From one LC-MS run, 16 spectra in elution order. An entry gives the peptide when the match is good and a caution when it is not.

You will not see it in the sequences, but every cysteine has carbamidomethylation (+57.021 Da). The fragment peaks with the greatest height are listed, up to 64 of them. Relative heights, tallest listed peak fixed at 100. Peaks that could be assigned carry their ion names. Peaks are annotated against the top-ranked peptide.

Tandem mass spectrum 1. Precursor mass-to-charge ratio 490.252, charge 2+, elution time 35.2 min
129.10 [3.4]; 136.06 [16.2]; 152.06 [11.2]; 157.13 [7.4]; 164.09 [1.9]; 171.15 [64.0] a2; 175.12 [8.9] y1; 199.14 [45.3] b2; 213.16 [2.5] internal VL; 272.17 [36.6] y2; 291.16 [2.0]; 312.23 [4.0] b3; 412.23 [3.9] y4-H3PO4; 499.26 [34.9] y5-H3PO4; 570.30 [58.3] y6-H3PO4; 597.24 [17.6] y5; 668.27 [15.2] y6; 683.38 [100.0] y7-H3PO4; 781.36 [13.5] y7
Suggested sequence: VVLASAS(ph)PR (fairly high) or VVLAS(ph)ASPR (very low)
Positional isomers that this scan does not fully resolve.
Modified residues: phosphorylation on S7
Chemical formula: C39H71N12O15P
Theoretical neutral mass: 978.4899 Da
Cleavages seen: 5 of 8
From protein: Probable bifunctional dTTP/UTP pyrophosphatase/methyltransferase protein (ASMTL, O95671)
Taxon: Homo sapiens

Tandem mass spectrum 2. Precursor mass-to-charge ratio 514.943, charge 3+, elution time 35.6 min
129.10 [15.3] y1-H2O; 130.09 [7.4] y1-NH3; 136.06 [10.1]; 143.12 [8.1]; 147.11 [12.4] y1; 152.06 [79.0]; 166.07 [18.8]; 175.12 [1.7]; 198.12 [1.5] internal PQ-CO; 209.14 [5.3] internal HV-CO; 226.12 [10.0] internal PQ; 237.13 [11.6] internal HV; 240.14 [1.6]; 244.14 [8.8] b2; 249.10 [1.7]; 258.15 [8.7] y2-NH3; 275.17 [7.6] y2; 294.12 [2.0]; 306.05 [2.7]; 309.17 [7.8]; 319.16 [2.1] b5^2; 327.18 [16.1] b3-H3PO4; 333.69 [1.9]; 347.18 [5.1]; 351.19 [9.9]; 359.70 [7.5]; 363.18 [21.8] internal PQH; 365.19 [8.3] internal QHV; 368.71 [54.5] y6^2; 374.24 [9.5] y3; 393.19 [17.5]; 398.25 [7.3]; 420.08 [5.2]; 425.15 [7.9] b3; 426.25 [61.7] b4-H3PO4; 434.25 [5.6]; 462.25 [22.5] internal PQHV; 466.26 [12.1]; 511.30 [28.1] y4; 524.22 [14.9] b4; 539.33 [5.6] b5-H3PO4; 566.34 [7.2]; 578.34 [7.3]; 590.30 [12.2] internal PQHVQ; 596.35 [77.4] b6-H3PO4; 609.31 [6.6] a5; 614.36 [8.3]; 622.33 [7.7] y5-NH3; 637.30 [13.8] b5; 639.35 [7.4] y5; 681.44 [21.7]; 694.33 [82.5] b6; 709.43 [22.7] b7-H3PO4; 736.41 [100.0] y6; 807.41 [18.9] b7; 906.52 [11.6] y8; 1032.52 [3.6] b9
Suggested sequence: RST(ph)VLGLPQHVQK (medium) or RS(ph)TVLGLPQHVQK (very low)
Positional isomers that this scan does not fully resolve.
From protein: NHS-like protein 3 (NHSL3, Q9P206)
Taxon: Homo sapiens

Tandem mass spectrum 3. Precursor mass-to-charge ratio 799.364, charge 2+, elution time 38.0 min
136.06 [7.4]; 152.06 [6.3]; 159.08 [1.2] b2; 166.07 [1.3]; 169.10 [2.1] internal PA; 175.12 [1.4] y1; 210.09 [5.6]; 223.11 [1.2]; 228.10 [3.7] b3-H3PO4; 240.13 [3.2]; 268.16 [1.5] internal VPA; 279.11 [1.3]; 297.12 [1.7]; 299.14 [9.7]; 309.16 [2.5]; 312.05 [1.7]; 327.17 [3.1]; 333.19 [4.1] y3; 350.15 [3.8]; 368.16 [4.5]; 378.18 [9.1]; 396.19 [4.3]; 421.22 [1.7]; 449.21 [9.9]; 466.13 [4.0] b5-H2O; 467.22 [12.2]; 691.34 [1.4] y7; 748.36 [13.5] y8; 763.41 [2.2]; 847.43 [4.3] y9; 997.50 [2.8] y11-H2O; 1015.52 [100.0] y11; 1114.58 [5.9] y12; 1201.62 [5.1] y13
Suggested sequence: ASS(ph)ASVPAVGASAEGTR (fairly high) or AS(ph)SASVPAVGASAEGTR (very low)
Positional isomers that this scan does not fully resolve.
Modified residues: phosphorylation on S3
Chemical formula: C61H105N20O28P
Theoretical neutral mass: 1596.7145 Da
Cleavages seen: 9 of 16
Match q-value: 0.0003
From protein: Pantothenate kinase 2, mitochondrial (PANK2, Q9BZ23)
Taxon: Homo sapiens

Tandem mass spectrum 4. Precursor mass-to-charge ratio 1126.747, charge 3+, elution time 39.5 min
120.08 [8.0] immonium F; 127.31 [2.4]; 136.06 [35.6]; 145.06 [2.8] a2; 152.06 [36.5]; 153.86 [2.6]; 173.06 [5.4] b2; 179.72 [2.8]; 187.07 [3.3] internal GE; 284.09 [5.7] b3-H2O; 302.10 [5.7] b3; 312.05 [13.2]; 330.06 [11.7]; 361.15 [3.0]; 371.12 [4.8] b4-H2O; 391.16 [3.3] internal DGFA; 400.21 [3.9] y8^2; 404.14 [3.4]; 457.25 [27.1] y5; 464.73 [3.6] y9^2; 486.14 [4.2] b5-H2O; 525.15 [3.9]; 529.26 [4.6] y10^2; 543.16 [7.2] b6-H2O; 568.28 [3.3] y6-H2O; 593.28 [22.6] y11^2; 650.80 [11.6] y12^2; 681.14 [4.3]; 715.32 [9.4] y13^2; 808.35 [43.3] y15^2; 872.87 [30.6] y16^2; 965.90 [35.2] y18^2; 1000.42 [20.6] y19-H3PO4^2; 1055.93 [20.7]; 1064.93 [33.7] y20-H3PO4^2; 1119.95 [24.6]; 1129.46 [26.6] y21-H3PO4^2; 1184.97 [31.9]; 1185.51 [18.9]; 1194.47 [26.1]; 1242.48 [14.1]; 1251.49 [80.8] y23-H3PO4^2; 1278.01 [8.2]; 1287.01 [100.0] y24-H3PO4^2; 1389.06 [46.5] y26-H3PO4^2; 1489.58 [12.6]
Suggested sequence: DGESDGFADEEES(ph)GEEGEEDQEEGREPGAGR (high)
Modified residues: phosphorylation on S13
Chemical formula: C128H189N38O68P
Theoretical neutral mass: 3377.2237 Da
Cleavages seen: 12 of 30
From protein: Nestin (NES, P48681)
Taxon: Homo sapiens

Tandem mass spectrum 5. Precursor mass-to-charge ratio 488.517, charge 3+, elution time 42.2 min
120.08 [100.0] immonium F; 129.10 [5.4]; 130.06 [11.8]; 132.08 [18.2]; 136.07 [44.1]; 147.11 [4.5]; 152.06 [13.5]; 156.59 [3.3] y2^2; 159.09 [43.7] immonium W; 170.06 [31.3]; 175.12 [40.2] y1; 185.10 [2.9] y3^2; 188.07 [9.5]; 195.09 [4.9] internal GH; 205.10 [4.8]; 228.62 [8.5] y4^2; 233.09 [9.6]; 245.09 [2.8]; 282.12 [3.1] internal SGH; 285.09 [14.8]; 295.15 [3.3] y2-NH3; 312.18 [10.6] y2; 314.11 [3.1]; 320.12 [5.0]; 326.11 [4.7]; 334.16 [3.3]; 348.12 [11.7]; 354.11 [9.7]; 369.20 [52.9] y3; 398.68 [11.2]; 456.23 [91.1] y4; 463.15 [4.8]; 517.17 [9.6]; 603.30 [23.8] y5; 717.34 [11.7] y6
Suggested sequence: WDS(ph)YDNFSGHR (fairly high) or WDSY(ph)DNFSGHR (very low)
Positional isomers that this scan does not fully resolve.
Modified residues: phosphorylation on S3
Chemical formula: C61H79N18O23P
Theoretical neutral mass: 1462.5303 Da
Cleavages seen: 6 of 10
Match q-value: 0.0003
From protein: Tensin-1 (TNS1, Q9HBL0)
Taxon: Homo sapiens

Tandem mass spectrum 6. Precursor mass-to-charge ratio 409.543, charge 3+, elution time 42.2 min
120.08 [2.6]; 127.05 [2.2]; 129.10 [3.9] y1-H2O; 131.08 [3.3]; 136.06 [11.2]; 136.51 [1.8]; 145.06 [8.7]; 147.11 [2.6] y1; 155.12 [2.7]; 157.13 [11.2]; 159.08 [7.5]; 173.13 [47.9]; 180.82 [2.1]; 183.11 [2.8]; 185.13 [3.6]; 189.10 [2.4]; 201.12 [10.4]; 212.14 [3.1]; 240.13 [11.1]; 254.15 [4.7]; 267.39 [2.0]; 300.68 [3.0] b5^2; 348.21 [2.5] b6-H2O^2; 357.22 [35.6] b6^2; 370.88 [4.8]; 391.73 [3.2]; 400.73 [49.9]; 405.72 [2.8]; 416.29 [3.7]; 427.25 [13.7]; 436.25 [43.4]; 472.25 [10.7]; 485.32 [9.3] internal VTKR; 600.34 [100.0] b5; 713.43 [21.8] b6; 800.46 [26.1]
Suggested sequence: DVTKRLAT(ph)DK (low) or DVT(ph)KRLATDK (very low)
Positional isomers that this scan does not fully resolve.

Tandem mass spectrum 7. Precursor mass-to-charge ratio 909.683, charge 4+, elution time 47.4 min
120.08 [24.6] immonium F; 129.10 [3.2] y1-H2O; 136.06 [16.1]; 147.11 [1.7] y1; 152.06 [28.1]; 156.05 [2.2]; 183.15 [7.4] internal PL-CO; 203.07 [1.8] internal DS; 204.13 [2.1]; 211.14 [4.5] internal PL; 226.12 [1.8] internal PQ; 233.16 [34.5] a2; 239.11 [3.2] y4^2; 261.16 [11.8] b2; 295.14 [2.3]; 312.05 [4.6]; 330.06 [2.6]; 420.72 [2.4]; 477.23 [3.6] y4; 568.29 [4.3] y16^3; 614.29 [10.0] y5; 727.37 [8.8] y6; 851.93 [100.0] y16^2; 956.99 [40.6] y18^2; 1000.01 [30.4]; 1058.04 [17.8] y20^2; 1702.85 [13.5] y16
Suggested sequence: FLSAQSHSTS(ph)PQGLDSPLPLEGSGAHQVLHNESK (very low) or FLSAQSHSTSPQGLDS(ph)PLPLEGSGAHQVLHNESK (very low) or FLS(ph)AQSHSTSPQGLDSPLPLEGSGAHQVLHNESK (very low) or FLSAQSHS(ph)TSPQGLDSPLPLEGSGAHQVLHNESK (very low)
Positional isomers that this scan does not fully resolve.

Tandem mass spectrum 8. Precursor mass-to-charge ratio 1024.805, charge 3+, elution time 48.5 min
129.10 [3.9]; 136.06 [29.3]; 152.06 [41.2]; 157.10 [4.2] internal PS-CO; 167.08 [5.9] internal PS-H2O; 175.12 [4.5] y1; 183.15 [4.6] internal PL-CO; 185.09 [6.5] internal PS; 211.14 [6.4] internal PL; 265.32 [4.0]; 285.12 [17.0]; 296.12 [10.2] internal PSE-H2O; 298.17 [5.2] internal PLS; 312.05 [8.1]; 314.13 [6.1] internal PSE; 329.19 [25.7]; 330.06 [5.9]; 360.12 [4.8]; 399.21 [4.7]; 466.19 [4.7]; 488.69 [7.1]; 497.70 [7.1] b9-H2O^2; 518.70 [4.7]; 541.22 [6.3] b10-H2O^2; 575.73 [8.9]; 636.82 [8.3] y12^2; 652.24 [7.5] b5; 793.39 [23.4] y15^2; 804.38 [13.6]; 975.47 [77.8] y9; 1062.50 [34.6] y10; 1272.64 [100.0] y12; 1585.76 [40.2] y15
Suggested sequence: RNS(ph)VDTATSSSLSTPSEPLSPTSSLGEER (very low) or RNSVDTATS(ph)SSLSTPSEPLSPTSSLGEER (very low) or RNSVDTATSS(ph)SLSTPSEPLSPTSSLGEER (very low) or RNSVDTATSSS(ph)LSTPSEPLSPTSSLGEER (very low)
Positional isomers that this scan does not fully resolve.

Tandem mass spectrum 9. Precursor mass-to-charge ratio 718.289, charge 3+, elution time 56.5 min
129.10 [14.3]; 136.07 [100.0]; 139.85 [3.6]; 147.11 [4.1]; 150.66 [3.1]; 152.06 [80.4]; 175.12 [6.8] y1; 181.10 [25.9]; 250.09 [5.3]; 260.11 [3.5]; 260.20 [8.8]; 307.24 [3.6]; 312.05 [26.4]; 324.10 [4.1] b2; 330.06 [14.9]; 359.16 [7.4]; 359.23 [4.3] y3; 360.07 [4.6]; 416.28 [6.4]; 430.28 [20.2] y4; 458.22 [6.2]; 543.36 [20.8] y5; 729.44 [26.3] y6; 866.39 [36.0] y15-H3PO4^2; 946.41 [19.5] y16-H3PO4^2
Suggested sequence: YCDEDSDS(ph)DKEWIAALR (low) or YCDEDS(ph)DSDKEWIAALR (low)
Positional isomers that this scan does not fully resolve.
From protein: E3 ubiquitin-protein ligase Praja-1 (PJA1, Q8NG27)
Taxon: Homo sapiens

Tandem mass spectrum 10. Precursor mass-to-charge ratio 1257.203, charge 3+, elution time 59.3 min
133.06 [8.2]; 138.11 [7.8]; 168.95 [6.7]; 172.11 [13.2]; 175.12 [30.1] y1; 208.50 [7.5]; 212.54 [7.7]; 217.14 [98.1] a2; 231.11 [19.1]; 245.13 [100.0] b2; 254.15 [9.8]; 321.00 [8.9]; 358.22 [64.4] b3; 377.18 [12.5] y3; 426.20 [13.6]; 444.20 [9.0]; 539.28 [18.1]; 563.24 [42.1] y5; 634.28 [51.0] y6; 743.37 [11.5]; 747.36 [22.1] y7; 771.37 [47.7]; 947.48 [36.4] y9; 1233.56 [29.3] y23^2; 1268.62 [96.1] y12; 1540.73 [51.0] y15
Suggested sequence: MLLASTS(ph)SCASDDFDQASYVGTNPSHSLLAGESDR (very low) or MLLASTSS(ph)CASDDFDQASYVGTNPSHSLLAGESDR (very low) or MLLAS(ph)TSSCASDDFDQASYVGTNPSHSLLAGESDR (very low) or MLLAST(ph)SSCASDDFDQASYVGTNPSHSLLAGESDR (very low)
Positional isomers that this scan does not fully resolve.

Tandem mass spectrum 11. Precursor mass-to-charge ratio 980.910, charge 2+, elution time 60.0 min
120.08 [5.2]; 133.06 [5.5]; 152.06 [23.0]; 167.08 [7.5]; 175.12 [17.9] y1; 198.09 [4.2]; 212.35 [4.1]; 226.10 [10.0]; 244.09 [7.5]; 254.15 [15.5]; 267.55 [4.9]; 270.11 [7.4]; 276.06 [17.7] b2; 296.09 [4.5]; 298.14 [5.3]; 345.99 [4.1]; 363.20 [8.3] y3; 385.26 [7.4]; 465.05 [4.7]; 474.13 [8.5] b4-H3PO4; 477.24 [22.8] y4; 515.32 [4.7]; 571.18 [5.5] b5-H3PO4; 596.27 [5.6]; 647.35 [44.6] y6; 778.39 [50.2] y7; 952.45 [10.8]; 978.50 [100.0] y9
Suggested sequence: DCES(ph)PNSISIMGLNTSR (fairly high) or DCESPNS(ph)ISIMGLNTSR (very low)
Positional isomers that this scan does not fully resolve.
Modified residues: phosphorylation on S4
Chemical formula: C74H126N23O33PS2
Theoretical neutral mass: 1959.8067 Da
Cleavages seen: 7 of 16
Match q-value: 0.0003
From protein: Melanoma-associated antigen E1 (MAGEE1, Q9HCI5)
Taxon: Homo sapiens

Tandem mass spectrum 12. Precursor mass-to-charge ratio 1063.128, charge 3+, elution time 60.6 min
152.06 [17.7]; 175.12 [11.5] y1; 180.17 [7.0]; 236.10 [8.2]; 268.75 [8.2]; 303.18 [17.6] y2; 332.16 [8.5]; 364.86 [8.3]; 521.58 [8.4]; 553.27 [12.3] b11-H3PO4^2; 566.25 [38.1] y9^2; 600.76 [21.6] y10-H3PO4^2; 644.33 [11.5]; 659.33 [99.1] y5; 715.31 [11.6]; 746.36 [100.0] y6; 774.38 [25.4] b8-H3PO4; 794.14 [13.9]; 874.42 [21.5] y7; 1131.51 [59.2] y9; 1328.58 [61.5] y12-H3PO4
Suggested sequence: GSFSGRLS(ph)PAYSLGSLTGAS(ph)PCQSPCVQR (low) or GSFS(ph)GRLSPAYSLGSLTGAS(ph)PCQSPCVQR (very low) or GS(ph)FSGRLSPAYSLGSLTGAS(ph)PCQSPCVQR (very low)
Positional isomers that this scan does not fully resolve.
From protein: Pleckstrin homology-like domain family B member 1 (PHLDB1, Q86UU1)
Taxon: Homo sapiens

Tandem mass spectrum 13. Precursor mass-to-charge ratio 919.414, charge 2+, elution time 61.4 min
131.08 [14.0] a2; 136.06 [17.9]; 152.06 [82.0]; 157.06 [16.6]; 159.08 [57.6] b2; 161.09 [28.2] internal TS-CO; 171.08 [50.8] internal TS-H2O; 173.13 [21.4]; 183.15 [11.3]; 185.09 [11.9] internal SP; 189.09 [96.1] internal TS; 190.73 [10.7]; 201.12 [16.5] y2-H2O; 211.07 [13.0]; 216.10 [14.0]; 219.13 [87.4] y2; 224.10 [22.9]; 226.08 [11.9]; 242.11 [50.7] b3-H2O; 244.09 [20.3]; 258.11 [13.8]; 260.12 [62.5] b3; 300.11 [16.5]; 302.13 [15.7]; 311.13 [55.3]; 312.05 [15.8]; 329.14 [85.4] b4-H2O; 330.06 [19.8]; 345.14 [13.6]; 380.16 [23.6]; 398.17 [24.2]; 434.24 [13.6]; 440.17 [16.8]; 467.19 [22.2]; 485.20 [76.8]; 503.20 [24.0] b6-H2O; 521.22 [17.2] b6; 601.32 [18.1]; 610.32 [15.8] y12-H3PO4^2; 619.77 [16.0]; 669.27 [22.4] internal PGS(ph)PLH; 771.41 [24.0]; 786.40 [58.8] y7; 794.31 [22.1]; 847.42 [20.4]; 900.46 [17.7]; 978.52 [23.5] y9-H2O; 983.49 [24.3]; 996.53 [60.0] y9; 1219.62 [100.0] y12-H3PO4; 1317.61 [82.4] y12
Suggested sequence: SATSSSPGS(ph)PLHSLETSL (fairly high)
Modified residues: phosphorylation on S9
Chemical formula: C73H121N20O33P
Theoretical neutral mass: 1836.8143 Da
Cleavages seen: 6 of 17
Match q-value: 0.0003

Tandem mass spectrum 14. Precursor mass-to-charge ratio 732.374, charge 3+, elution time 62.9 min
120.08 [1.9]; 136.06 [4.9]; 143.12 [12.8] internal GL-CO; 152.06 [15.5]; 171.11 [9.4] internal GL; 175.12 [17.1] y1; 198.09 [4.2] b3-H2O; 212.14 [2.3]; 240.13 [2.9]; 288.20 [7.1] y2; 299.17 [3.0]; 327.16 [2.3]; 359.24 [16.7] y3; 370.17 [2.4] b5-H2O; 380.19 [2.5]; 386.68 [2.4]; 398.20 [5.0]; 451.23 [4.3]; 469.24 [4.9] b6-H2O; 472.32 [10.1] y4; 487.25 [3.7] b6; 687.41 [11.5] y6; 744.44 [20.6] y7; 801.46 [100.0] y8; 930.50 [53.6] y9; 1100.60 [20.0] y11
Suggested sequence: AGSATVLSGS(ph)IAGLEGGSQLALR (very low) or AGSATVLS(ph)GSIAGLEGGSQLALR (very low) or AGS(ph)ATVLSGSIAGLEGGSQLALR (very low) or AGSAT(ph)VLSGSIAGLEGGSQLALR (very low)
Positional isomers that this scan does not fully resolve.
From protein: Unconventional myosin-XVIIIa (MYO18A, Q92614)
Taxon: Homo sapiens

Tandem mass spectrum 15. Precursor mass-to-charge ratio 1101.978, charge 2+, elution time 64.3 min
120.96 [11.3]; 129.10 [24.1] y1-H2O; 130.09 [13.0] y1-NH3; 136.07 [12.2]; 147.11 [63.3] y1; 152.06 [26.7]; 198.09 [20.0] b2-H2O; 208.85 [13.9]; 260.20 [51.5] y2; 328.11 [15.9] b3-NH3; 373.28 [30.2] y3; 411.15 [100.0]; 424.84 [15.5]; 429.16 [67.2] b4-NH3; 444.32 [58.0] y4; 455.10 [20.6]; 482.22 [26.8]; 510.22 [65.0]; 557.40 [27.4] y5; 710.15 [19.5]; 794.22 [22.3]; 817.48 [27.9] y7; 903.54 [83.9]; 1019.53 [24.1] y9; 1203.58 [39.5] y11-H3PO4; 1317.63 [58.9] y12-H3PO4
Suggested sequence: QSETVDQNS(ph)DSDEMLAILK (fairly high) or QSETVDQNSDS(ph)DEMLAILK (very low)
Positional isomers that this scan does not fully resolve.
Modified residues: phosphorylation on S9
Chemical formula: C86H144N23O40PS
Theoretical neutral mass: 2201.9399 Da
Cleavages seen: 7 of 18
From protein: Transcriptional regulator ATRX (ATRX, P46100)
Taxon: Homo sapiens

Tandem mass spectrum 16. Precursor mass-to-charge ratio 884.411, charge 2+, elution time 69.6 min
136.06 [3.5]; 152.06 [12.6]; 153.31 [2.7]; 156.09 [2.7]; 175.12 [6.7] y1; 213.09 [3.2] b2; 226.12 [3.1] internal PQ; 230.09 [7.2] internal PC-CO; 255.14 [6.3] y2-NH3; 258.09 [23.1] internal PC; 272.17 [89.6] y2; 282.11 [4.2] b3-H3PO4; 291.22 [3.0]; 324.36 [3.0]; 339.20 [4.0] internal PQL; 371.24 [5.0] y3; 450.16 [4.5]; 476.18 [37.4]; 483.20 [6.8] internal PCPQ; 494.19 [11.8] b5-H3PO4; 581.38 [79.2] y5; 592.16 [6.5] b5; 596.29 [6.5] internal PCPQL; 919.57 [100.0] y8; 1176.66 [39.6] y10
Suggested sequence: (pyro)-QTS(ph)PDPCPQLPLVPR (high)
Modified residues: cyclisation to pyroglutamate on the N-terminus and phosphorylation on S3
Chemical formula: C74H119N20O26PS
Theoretical neutral mass: 1766.8063 Da
Cleavages seen: 7 of 14
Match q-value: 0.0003
From protein: Endoribonuclease ZC3H12A (ZC3H12A, Q5D1E8)
Taxon: Homo sapiens

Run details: The sample was prepared from Homo sapiens. Proteomic and phosphoproteomic profiling of a panel of AML, esophageal and hepatocellular carcinoma cell lines, each grown in three independent cultures, to train a machine learning model that ranks anti-cancer drugs by efficacy. Runs are basal profiles without drug treatment. Experimental condition: material: cancer cell line. Enzymatic digestion was performed using trypsin. The instrument was Q Exactive Plus.